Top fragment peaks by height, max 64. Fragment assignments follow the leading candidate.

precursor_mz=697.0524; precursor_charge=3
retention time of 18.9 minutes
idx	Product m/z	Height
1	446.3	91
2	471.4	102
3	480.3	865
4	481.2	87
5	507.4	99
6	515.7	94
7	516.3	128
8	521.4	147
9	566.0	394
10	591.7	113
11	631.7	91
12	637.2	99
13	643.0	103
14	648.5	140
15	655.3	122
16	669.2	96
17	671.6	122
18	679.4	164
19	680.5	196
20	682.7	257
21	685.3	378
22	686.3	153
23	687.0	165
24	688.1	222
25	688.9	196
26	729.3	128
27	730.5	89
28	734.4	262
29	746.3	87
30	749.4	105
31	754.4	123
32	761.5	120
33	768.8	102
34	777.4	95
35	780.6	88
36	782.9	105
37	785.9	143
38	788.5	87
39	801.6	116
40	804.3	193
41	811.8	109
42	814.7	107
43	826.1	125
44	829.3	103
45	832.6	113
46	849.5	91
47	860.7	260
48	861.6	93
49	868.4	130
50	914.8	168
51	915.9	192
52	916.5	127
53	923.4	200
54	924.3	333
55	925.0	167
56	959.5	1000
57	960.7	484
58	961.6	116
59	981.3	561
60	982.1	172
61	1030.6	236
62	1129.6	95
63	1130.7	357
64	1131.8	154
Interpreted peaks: y9 959.5; y9^2 480.3; y18^2 981.3; b10^2 566.0; b6 685.3; b10 1130.7; y17^2 924.3; y7 734.4; y16^2 860.7; y10 1030.6; y15^2 804.3; b10+i 1131.8; b6+i 686.3; b13^2 729.3; b7 832.6; y11 1129.6
What it could be:
* KLQLSDFKVAPQTSSSQPK (prob. 99%)
Mods: none; Calculated monoisotopic mass: 2088.1215 Da; Mass error: +6.6 ppm; Share of listed intensity explained: 46%; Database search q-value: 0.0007; Protein match: Putative adhesin like-protein P146 (MHJ_0663, Q4A925); Position in protein: 367-385; Species: Mesomycoplasma hyopneumoniae

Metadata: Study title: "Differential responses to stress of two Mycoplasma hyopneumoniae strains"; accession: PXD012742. The study's record names Mesomycoplasma hyopneumoniae J and Mesomycoplasma hyopneumoniae 7448. Recorded for this sample: strain: 7448; treatment: control (no stress). The protease used was trypsin. Instrument = LTQ Orbitrap Elite; fragmentation = CID. MS2 resolution: low (0.5 m/z tolerance).